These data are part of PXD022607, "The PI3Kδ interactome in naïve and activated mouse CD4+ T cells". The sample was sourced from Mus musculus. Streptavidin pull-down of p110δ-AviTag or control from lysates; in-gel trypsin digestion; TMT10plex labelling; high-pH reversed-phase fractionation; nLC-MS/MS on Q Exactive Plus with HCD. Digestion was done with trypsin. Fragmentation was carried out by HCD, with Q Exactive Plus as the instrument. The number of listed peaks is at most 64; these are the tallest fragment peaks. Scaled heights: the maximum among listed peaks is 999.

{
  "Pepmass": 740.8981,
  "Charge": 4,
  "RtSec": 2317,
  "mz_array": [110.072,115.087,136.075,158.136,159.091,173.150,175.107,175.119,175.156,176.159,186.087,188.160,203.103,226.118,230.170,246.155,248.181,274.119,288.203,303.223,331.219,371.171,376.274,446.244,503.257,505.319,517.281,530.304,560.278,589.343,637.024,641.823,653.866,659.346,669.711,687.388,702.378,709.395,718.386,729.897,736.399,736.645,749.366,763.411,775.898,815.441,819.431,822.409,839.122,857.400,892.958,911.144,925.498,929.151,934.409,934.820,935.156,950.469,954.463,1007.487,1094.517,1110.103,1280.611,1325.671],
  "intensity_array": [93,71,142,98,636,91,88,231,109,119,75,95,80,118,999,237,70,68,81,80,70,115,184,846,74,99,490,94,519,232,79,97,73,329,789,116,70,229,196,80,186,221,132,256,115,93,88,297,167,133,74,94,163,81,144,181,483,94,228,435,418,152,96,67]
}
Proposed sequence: [+229.1629]-TDAPQPDVK[+229.1629]DEEGK[+229.1629]EEEK[+229.1629]
Assignment confidence: secure
Mods: a TMT 6/10/11-plex tag on the N-terminus, a TMT 6/10/11-plex tag on K9, a TMT 6/10/11-plex tag on K14 and a TMT 6/10/11-plex tag on K18
Formula: C116[13C]16H214N26[15N]4O45
Calculated monoisotopic mass: 2959.5798 Da
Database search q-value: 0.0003
Protein match: Calnexin (Canx, P35564)
Location: 518-535
Taxon: Mus musculus
Observed mass: 2959.563 Da
Residues the ladder does not order: P4-Q5, P6-D7, V8-K9, G13-E16
Peak annotations:
230.170	tag ion
303.223	a1
331.219	b1
376.274	y1
446.244	b2
505.319	y2
517.281	b3
589.343	y6^2+
653.866	y7^2+
669.711	y11^3+
687.388	int(DVK[+229.1629]D)
718.386	y8^2+
736.399	p-H2O^4+
736.645	p-NH3^4+
775.898	y9^2+
815.441	y15^3+
819.431	b16^3+
839.122	y16^3+
954.463	b7
1110.103	y13^2+